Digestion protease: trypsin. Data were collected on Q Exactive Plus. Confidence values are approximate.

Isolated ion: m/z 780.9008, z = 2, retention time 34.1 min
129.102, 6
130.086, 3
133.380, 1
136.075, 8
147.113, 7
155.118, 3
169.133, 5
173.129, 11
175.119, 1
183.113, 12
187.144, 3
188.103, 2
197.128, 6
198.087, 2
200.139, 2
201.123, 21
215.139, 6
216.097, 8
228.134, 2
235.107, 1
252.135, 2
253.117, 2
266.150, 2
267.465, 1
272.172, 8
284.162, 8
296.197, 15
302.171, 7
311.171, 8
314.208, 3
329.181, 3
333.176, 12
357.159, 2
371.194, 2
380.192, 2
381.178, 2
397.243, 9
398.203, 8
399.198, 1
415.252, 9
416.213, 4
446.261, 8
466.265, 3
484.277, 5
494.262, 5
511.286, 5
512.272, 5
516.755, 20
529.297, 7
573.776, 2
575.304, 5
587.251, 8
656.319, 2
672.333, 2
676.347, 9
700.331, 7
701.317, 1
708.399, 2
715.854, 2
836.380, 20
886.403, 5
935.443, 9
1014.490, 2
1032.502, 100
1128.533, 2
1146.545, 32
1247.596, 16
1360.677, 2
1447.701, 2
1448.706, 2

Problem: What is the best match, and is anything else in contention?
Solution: ISLTNPVC(+57.02)TEIGEK
Estimated confidence: 0.99

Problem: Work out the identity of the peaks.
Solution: 129.102 is y1-H2O; 130.086 is y1-NH3; 147.113 is y1; 169.133 is PV-CO internal; 173.129 is a2; 183.113 is b2-H2O; 187.144 is LT-CO internal; 188.103 is TN-CO internal; 197.128 is PV internal; 198.087 is TN-H2O internal; 201.123 is b2; 215.139 is LT internal; 216.097 is TN internal; 284.162 is SLT-H2O internal; 296.197 is b3-H2O; 302.171 is SLT internal; 311.171 is NPV internal; 314.208 is b3; 329.181 is LTN internal; 333.176 is y3; 357.159 is PVC(+57.02) internal; 397.243 is b4-H2O; 415.252 is b4; 416.213 is SLTN internal; 446.261 is y4; 511.286 is b5-H2O; 512.272 is b5-NH3; 516.755 is y9^2+; 529.297 is b5; 573.776 is y10^2+; 575.304 is y5; 587.251 is PVC(+57.02)TE internal; 672.333 is y12-NH3^2+; 676.347 is y6; 700.331 is PVC(+57.02)TEI internal; 836.380 is y7; 935.443 is y8; 1014.490 is y9-H2O; 1032.502 is y9; 1128.533 is y10-H2O; 1146.545 is y10; 1247.596 is y11; 1360.677 is y12; 1447.701 is y13; 1448.706 is y13 isotope

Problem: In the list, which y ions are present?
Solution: y1, y3, y4, y5, y6, y7, y8, y9, y10, y11, y12 and y13.

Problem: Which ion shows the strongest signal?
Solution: The m/z 1032.502 peak is y9, meaning the last 9 residues (PVCTEIGEK), charge 1+.

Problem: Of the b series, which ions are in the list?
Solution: b2, b3, b4 and b5.

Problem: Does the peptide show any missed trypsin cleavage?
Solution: None present.